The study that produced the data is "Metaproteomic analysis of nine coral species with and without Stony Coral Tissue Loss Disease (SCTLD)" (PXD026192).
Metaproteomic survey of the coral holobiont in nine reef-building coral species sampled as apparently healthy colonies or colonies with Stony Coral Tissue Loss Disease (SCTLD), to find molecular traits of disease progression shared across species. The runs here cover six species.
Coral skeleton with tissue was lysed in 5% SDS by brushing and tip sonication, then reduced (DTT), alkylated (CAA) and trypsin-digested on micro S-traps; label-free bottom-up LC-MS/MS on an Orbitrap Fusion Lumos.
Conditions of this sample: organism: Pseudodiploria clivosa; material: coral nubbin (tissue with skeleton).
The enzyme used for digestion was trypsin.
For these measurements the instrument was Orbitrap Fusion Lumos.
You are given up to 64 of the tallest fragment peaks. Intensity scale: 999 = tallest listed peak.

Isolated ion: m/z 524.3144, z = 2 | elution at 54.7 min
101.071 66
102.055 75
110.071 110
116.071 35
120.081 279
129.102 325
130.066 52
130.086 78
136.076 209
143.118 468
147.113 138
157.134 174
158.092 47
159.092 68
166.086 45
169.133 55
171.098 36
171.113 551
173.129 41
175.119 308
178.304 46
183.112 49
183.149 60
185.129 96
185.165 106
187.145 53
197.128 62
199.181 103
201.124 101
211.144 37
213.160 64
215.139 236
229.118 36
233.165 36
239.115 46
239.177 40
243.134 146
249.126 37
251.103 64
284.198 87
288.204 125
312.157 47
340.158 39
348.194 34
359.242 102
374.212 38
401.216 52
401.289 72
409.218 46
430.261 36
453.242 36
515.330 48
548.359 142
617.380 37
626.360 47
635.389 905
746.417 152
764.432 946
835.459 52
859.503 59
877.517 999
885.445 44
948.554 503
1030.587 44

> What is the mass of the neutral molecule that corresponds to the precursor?
Take the m/z, subtract 1.00728, multiply what remains by 2, and you get 1046.614 Da.

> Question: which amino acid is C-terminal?
R, arginine.

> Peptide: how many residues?
The peptide is 9 residues long.

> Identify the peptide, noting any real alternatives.
VALESFLLR
ID confidence: 99%

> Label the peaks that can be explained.
  175.119 y1
  288.204 y2
  401.289 y3
  548.359 y4
  635.389 y5
  764.432 y6
  877.517 y7
  948.554 y8
  171.113 b2
  284.198 b3
  158.092 y1-NH3
  617.380 y5-H2O
  746.417 y6-H2O
  859.503 y7-H2O
  430.261 y7-H2O++
  143.118 a2
  157.134 internal AL-CO
  185.129 internal AL
  215.139 internal LE-CO
  243.134 internal LE
  348.194 internal SFL
  102.055 immonium E
  120.081 immonium F